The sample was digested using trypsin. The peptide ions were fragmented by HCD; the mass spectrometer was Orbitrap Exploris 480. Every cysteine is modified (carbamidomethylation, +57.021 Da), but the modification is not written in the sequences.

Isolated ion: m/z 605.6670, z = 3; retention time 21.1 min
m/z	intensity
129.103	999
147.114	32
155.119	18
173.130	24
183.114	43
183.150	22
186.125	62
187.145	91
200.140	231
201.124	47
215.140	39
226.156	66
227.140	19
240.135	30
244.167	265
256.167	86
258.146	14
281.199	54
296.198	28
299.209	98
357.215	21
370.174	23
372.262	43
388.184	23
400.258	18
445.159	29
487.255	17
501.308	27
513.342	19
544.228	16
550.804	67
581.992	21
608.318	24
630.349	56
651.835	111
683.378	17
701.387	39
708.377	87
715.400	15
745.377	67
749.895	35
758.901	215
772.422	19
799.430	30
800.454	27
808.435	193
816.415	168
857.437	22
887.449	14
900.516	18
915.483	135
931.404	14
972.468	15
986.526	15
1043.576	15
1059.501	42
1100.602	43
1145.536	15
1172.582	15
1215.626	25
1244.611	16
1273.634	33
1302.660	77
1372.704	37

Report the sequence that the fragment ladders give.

The 3+ precursor at m/z 605.6670 corresponds to a neutral mass of 1813.979 Da.

y-ion series, C-terminus onward, starting at 19.018 (water plus a proton):
y1 147.114: +128.096 = K
y2 244.167: +97.053 = P
y3 372.262: +128.095 = K
y4 501.308: +129.046 = E
y5 630.349: +129.041 = E
y6 745.377: +115.028 = D
y7 816.415: +71.038 = A
y8 915.483: +99.068 = V
y9 1043.576: +128.093 = K
y10 1100.602: +57.026 = G
y11 1215.626: +115.024 = D
y12 1302.660: +87.034 = S
Last y ion to whole peptide (MH+): 512.33 = a gap (residues unknown)

Here is the b series, read from the N-terminus and starting from a proton (1.007):
b2 200.140: +199.133 = a gap (could be A + K, in either order)
b3 299.209: +99.069 = V
b4 400.258: +101.049 = T
b5 513.342: +113.084 = L/I
b7 715.400: +202.058 = a gap (could be A + M, or D + S, in either order)
b8 772.422: +57.022 = G
b9 900.516: +128.094 = K

Combined: {199.133}VTLSDGKVADEEKPK. These steps give only the mass of each gap. L is written for L/I.

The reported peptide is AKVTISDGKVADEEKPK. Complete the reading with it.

199.133 Da is AK, whose residues add up to 199.132.
Whole peptide: calculated 1813.979 Da, measured 1813.979.

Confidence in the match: 99%
Labelled peaks: y1-H2O+ 129.103 | y2+ 244.167 | b2+ 200.140 | y14++ 758.901 | y15++ 808.435 | y7+ 816.415 | y8+ 915.483 | y12++ 651.835 | b3+ 299.209 | int TI-CO 187.145 | y13++ 708.377 | y12+ 1302.660 | y10++ 550.804 | y6+ 745.377 | y2-H2O+ 226.156 | int GK 186.125 | y5+ 630.349 | b3-H2O+ 281.199 | int VT 201.124 | b2-NH3+ 183.114 | y3+ 372.262 | y10+ 1100.602 | int TI 215.140 | y14-H2O++ 749.895 | y1+ 147.114 | int EK-H2O 240.135 | y15-H2O++ 799.430 | int ADEE 445.159 | y4+ 501.308 | y11+ 1215.626 | y11++ 608.318 | int VT-CO 173.130 | int SDGK 388.184 | y16+++ 581.992 | y2-NH3+ 227.140 | b5+ 513.342 | b8+ 772.422 | b4+ 400.258 | b9+ 900.516 | y9+ 1043.576 | b7+ 715.400 | int EK 258.146